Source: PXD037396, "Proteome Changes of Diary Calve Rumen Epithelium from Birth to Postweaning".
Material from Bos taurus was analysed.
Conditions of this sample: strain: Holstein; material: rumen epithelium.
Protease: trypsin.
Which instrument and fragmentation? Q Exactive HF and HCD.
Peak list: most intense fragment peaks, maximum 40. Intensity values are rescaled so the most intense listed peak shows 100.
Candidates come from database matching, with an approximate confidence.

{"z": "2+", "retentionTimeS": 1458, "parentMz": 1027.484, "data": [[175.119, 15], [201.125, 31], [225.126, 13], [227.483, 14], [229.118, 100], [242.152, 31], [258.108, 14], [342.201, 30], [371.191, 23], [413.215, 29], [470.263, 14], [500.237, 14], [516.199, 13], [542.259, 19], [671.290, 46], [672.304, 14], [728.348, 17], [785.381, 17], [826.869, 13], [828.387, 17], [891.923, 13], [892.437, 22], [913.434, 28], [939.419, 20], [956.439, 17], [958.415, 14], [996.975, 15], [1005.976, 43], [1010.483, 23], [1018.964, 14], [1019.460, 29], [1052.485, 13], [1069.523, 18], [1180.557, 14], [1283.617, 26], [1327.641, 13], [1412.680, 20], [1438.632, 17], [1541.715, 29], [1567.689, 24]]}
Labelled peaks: y3 +HEK (413.215), y4 +E (542.259), y5 +E (671.290), y6 +R[+0.9840] (828.387), y7 +Q (956.439), y8 +L (1069.523), y14 2+ (913.434), b2 +VE (229.118), b3 +L (342.201), b4 +Q (470.263), b6 +EE (728.348), y7-NH3 (939.419), y8-NH3 (1052.485), y9-NH3 (1180.557), y11-NH3 (1438.632), y12-NH3 (1567.689), a2 (201.125), precursor-NH3 2+ (1018.964), internal-LQ (242.152), internal-QE (258.108), internal-ELQ (371.191), internal-ELQE (500.237), precursor-NH3 2+ M+1 (1019.460)
Matches:
1. VELQEEEQLQR[+0.9840]EEHEK	90%
Chemical formula: C85H136N24O35; Backbone bonds with an ion: 10 of 15; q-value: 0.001; Protein match: Trichohyalin (TCHH, A0A3Q1LZM5); Residues: 464-479; Observed mass: 2052.953 Da; Order not shown by the fragments: V1-E2, E7-Q8, H14-K16